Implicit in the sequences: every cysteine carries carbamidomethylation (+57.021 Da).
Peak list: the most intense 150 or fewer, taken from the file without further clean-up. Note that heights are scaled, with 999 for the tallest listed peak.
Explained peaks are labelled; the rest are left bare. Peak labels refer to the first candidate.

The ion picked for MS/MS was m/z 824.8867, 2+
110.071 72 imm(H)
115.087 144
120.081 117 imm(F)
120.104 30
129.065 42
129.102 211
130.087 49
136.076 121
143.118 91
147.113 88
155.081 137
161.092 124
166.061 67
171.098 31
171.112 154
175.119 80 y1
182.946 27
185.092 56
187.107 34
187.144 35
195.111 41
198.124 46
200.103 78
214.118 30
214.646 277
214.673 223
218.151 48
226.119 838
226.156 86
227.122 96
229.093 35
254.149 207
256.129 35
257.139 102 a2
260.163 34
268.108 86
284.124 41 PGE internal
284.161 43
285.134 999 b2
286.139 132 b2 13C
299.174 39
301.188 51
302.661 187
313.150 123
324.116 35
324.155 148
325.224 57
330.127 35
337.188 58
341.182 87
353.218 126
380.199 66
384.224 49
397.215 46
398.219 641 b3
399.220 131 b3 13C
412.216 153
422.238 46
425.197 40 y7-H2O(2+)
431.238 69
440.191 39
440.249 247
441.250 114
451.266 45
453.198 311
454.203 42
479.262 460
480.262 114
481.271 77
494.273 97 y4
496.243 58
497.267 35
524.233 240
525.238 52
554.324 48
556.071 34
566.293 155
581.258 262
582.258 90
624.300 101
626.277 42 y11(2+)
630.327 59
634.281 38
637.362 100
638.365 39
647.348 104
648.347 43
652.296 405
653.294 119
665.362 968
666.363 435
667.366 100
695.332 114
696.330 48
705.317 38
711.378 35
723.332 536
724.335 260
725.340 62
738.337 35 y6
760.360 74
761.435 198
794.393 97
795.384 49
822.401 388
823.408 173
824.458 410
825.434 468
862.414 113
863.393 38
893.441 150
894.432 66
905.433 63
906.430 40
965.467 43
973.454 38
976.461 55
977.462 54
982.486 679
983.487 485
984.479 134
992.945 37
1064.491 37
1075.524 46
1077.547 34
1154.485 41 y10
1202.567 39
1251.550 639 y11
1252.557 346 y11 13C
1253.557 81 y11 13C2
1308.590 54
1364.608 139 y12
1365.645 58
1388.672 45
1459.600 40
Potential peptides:
- FHLPGETEEDFATR (90%)
Modified residues: none; Formula: C73H105N19O25; Intensity explained: 20%; Species: Brachypodium distachyon; Precursor neutral mass: 1647.759 Da

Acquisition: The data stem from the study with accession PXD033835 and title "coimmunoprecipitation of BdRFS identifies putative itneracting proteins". Sampled organism(s): Brachypodium distachyon. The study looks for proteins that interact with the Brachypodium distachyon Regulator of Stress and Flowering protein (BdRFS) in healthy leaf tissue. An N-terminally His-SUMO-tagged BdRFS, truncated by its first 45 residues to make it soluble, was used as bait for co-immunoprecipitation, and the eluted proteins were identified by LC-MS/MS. Conditions of this sample: material: leaf; health: healthy; extract: co-immunoprecipitation eluate, in-gel trypsin digest. Proteins were digested with trypsin. Spectra from Q Exactive HF, fragmentation method HCD.